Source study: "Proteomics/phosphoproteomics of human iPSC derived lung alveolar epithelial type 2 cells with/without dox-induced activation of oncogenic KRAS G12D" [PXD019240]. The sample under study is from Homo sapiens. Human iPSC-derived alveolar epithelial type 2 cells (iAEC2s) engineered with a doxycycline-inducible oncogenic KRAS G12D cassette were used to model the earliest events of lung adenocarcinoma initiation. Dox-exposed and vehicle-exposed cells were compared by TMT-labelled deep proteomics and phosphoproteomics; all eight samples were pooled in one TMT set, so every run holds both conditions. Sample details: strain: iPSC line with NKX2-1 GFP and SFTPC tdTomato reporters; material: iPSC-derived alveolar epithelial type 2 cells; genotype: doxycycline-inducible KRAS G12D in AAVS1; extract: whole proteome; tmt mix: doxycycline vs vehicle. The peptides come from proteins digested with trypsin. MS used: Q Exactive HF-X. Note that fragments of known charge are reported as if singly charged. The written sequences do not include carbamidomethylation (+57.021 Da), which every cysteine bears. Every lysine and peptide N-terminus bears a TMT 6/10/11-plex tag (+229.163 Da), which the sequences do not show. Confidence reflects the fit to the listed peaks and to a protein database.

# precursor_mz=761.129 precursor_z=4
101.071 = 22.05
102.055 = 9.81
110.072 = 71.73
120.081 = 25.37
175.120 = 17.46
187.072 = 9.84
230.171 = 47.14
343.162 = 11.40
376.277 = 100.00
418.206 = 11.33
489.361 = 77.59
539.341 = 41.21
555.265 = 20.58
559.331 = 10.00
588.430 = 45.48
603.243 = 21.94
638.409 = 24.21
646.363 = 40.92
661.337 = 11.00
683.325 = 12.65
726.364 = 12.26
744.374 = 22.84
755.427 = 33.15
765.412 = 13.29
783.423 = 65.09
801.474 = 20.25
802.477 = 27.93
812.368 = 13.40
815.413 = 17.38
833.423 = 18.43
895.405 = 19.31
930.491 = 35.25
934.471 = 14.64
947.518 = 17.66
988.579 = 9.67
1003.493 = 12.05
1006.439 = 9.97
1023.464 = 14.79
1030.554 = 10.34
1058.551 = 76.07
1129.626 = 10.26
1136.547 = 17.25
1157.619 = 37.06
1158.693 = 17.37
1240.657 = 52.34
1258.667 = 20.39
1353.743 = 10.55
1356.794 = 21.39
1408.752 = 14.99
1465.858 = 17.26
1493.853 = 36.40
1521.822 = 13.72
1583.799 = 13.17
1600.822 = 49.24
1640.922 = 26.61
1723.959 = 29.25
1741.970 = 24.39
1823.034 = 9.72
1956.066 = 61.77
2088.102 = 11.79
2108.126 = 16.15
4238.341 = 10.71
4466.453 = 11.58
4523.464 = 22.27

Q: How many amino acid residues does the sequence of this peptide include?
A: 23 residues in total.

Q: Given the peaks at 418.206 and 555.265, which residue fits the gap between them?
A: The observed gap, 137.059, agrees with the residue mass of histidine (H), 137.059.

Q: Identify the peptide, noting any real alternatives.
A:
  EVTSHFQVTLNDIQLQM[Oxidation]EQHNER, probability 0.99

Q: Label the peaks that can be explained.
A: 101.071 (imm. Q), 102.055 (imm. E), 110.072 (imm. H), 120.081 (imm. F), 175.120 (y1), 230.171 (intact tag), 343.162 (LND internal), 418.206 (y3), 555.265 (y4), 559.331 (b3), 646.363 (b4), 683.325 (y5), 755.427 (a5), 765.412 (b5-H2O), 783.423 (b5), 812.368 (y6), 895.405 (y7-CH4SO), 930.491 (b6), 1023.464 (y8-CH4SO), 1030.554 (a7), 1058.551 (b7), 1129.626 (a8), 1136.547 (y9-CH4SO), 1157.619 (b8), 1240.657 (b9-H2O), 1258.667 (b9), 1353.743 (b10-H2O), 1583.799 (b12-NH3), 1600.822 (b12)

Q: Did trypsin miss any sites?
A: No, none.

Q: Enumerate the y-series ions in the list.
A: y1, y3, y4, y5 and y6.

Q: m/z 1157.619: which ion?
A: For m/z 1157.619, the assignment is b8: the first 8 residues (EVTSHFQV), charge 1+.

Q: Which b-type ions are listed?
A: b3, b4, b5, b6, b7, b8, b9 and b12.